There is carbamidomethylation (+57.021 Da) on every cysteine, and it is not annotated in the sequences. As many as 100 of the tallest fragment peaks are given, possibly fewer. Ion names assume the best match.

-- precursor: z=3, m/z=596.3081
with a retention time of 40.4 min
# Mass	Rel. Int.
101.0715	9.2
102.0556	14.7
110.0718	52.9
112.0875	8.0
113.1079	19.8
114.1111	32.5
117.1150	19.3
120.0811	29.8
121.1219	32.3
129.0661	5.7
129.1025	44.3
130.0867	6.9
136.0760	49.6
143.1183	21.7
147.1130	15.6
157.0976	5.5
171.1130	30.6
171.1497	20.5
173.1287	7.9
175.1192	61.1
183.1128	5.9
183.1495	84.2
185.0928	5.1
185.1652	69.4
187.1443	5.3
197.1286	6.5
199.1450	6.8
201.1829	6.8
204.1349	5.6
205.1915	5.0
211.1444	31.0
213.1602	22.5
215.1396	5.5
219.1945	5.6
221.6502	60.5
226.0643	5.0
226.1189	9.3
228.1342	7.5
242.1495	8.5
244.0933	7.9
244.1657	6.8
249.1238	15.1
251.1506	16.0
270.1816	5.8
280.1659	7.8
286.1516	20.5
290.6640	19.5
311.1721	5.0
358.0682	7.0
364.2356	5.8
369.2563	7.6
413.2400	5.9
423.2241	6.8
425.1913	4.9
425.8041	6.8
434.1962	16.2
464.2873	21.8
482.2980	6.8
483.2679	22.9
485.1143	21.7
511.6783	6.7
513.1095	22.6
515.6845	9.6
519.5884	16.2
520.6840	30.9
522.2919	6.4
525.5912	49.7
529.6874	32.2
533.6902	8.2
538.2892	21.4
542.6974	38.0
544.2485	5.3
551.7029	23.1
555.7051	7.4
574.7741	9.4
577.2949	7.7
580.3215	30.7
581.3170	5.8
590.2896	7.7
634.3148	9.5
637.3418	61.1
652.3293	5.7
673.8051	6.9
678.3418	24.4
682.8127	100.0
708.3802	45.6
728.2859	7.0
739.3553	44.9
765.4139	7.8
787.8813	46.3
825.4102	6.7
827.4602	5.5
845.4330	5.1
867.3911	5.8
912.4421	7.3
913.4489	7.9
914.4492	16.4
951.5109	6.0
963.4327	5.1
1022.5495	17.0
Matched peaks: 175.12 (y1); 483.27 (y5); 580.32 (y6); 290.66 (y6^2); 637.34 (y7); 708.38 (y8); 845.43 (y9); 423.22 (y9^2); 574.77 (y12^2); 682.81 (y14^2); 739.36 (y15^2); 787.88 (y16^2); 525.59 (y16^3); 213.16 (b2); 673.81 (y14-H2O^2); 185.17 (a2); 226.12 (internal AGP); 110.07 (immonium H); 112.09 (immonium R-NH3)
Possible sequences: {"LVPLTDDTSHAGPPGPGR": "99%"}
PTMs: none
Elemental formula: C77H123N23O26
Theoretical neutral mass: 1785.9010 Da
Precursor mass error: +0.8 ppm
Protein match: Solute carrier family 2, facilitated glucose transporter member 9 (SLC2A9, Q9NRM0)
Protein positions: 14-31
Organism: Homo sapiens
Precursor neutral mass: 1785.902 Da
Stretches of unproven order: L1-V2, T5-D6, D7-S9, P14-G17

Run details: Organism of origin: Homo sapiens. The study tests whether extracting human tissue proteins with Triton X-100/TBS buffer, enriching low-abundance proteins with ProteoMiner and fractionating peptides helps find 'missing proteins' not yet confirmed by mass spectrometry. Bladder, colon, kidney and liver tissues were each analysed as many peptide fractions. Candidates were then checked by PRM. Recorded for this sample: material: kidney tissue; method: LC-MS/MS, Q Exactive HF. Fragmentation mode: HCD.